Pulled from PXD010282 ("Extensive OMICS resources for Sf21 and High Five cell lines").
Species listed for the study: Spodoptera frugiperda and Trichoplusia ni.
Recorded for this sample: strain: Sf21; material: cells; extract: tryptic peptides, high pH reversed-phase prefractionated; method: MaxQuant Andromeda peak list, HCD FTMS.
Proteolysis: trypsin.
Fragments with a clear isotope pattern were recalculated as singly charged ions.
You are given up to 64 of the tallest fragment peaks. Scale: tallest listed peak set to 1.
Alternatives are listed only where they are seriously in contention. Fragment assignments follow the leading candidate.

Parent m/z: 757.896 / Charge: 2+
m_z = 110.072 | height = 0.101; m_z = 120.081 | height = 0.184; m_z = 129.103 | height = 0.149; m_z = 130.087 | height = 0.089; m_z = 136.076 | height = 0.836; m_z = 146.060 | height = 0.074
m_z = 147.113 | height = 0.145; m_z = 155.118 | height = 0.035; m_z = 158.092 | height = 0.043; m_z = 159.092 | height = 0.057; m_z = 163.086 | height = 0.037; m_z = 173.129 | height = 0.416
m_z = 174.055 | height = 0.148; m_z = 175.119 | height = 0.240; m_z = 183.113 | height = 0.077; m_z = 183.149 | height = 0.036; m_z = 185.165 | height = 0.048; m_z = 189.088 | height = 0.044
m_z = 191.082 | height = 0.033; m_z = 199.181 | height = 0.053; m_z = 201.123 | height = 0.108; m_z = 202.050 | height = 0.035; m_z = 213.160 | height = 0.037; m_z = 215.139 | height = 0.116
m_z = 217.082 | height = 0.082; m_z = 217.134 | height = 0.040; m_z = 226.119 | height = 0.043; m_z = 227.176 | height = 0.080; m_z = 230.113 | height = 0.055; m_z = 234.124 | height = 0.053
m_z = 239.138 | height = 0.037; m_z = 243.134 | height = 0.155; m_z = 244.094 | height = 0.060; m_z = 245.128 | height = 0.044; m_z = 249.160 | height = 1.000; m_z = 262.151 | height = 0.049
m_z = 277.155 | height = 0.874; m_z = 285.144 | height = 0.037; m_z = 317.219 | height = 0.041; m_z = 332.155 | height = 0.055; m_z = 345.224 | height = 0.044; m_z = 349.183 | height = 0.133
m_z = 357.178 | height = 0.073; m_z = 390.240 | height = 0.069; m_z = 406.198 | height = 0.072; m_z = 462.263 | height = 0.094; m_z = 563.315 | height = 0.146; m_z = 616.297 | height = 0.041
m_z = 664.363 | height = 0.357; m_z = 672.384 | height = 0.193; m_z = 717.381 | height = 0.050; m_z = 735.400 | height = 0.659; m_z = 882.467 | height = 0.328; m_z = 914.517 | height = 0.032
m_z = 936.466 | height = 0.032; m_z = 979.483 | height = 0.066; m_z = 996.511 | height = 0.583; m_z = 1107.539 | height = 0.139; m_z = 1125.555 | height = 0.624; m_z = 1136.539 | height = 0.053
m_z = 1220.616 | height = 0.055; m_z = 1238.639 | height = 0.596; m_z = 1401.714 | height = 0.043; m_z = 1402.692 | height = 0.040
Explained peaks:
  175.119 y1
  262.151 y2
  349.183 y3
  462.263 y4
  563.315 y5
  664.363 y6
  735.400 y7
  882.467 y8
  996.511 y9
  1125.555 y10
  1238.639 y11
  1401.714 y12
  277.155 b2
  390.240 b3
  158.092 y1-NH3
  245.128 y2-NH3
  332.155 y3-NH3
  979.483 y9-NH3
  1107.539 y10-H2O
  616.297 b5-NH3
  249.160 a2
  173.129 int LS-CO
  183.113 int LS-H2O
  201.123 int LS
  215.139 int TL
  243.134 int LE
  244.094 int EN
  357.178 int LEN
  406.198 int YLE
  120.081 imm F
  136.076 imm Y
First choice: IYLENFATTLSSR (99%)
Modified residues: none; Monoisotopic mass: 1513.7777 Da; Bond coverage: 12 of 12; Neutral mass: 1513.777 Da; Order taken from the database: none